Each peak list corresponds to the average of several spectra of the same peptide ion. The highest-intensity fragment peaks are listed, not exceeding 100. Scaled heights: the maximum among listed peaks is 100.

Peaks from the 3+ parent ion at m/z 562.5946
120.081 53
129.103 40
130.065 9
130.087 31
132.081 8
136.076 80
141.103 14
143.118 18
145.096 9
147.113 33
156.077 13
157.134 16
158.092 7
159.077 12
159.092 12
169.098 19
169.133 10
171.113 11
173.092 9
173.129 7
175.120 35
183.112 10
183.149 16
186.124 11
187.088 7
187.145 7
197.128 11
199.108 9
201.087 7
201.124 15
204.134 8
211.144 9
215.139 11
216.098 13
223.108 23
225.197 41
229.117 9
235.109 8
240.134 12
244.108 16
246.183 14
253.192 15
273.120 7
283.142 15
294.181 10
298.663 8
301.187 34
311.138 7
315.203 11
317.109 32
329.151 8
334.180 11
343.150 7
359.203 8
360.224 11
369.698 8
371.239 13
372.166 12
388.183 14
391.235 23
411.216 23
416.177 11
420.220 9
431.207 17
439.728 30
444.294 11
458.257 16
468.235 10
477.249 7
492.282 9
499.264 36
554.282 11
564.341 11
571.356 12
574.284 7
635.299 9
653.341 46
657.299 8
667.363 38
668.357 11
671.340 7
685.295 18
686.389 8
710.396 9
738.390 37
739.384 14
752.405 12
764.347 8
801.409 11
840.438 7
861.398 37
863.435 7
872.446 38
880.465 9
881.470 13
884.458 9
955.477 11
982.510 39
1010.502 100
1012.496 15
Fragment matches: 136.08 -> imm. Y | 120.08 -> imm. F | 129.10 -> y1-H2O+ | 861.40 -> y7+ | 147.11 -> y1+ | 130.09 -> y1-NH3+ | 391.24 -> y3+ | 431.21 -> y7++ | 294.18 -> y2+ | 635.30 -> y5+ | 145.10 -> a2+ | 173.09 -> b2+ | 764.35 -> y6+
First choice: TANDFYIPEDEPFK [0.99]
Modified residues: none | Explained intensity: 21% | Taxon: Escherichia coli | Order not shown by the fragments: T1-A2, N3-I7, D10-E11

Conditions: The sample originates from Escherichia coli. Precursors were fragmented using HCD.